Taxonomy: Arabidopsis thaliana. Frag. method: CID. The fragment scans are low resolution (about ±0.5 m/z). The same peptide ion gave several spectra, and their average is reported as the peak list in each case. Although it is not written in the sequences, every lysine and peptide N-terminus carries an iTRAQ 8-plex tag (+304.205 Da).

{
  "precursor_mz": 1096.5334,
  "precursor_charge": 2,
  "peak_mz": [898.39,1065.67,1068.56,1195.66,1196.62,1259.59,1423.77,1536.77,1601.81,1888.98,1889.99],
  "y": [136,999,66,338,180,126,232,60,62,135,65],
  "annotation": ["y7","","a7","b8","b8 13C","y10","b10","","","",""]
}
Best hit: SAENNLYVVEGM[Oxidation]QFDR
Est. probability: 90%
PTMs: oxidation on M12 | Monoisotopic mass: 2191.0522 Da | Explained intensity: 45% | Bonds covered: 4 of 15